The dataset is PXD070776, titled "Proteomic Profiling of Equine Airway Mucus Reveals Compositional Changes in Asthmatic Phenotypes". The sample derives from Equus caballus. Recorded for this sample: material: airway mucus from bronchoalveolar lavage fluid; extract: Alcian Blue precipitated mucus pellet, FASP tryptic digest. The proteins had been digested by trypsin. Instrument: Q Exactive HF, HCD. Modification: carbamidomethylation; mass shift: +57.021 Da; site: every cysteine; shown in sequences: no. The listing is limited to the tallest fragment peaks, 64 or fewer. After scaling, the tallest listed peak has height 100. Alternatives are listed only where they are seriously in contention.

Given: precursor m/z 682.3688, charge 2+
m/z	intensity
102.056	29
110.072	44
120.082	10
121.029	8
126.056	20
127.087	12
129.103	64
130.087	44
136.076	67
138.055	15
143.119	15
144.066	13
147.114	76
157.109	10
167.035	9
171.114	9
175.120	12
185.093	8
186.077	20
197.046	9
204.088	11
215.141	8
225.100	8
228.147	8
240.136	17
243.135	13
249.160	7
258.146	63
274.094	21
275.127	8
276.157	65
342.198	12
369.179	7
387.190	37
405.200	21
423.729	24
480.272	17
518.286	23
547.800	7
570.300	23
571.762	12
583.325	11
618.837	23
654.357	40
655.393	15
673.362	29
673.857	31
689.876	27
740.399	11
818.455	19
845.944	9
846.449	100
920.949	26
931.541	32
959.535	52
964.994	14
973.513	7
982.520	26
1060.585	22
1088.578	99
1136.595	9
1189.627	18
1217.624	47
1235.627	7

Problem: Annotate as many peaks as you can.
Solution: 147.11 = y1; 276.16 = y2; 405.20 = y3; 518.29 = y4; 1136.60 = y10; 228.15 = b2; 570.30 = b6; 342.20 = b7(2+); 846.45 = b8; 423.73 = b8(2+); 959.54 = b9; 480.27 = b9(2+); 1088.58 = b10; 1217.62 = b11; 129.10 = y1-H2O; 130.09 = y1-NH3; 258.15 = y2-H2O; 387.19 = y3-H2O; 1189.63 = y11-H2O; 818.46 = a8; 931.54 = a9; 1060.59 = a10; 673.36 = prec-H2O(2+); 673.86 = prec-NH3(2+); 185.09 = PS internal; 215.14 = LE-CO internal; 243.14 = LE internal; 102.06 = imm. E; 136.08 = imm. Y

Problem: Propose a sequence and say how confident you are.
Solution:
- RAPSSALYLEEK (99%)

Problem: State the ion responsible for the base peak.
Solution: m/z 846.449 is due to b8, that is, the first 8 residues (RAPSSALY), charge 1+.